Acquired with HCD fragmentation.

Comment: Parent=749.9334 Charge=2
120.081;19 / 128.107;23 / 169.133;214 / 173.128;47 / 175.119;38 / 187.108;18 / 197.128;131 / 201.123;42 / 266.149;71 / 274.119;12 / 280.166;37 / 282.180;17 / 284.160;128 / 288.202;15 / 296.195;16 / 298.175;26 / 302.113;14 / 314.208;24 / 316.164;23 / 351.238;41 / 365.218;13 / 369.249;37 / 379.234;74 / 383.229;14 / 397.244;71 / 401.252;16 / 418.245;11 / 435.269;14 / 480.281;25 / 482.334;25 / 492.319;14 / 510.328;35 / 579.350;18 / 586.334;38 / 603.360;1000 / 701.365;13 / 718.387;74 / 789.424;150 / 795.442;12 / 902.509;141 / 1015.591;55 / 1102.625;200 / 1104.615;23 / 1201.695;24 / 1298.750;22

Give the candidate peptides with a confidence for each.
{"VTPVSLLADPAFIR": "very high"}

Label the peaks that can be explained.
175.119 (y1+ +R), 288.202 (y2+ +I), 435.269 (y3+ +F), 603.360 (y5+ +PA), 718.387 (y6+ +D), 789.424 (y7+ +A), 902.509 (y8+ +L), 1015.591 (y9+ +L), 1102.625 (y10+ +S), 1201.695 (y11+ +V), 1298.750 (y12+ +P), 201.123 (b2+ +VT), 298.175 (b3+ +P), 397.244 (b4+ +V), 418.245 (y3-NH3+), 586.334 (y5-NH3+), 701.365 (y6-NH3+), 280.166 (b3-H2O+), 379.234 (b4-H2O+), 579.350 (b6-H2O+), 173.128 (a2+), 369.249 (a4+), 169.133 (int(PV-CO)), 187.108 (int(VS)), 197.128 (int(PV)), 266.149 (int(PVS-H2O)), 284.160 (int(PVS)), 296.195 (int(SLL-H2O)), 314.208 (int(SLL)), 316.164 (int(PAF)), 510.328 (int(PVSLL)), 120.081 (Imm-F)

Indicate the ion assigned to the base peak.
The ion y5+ accounts for m/z 603.360: the last 5 residues (PAFIR), charge 1+.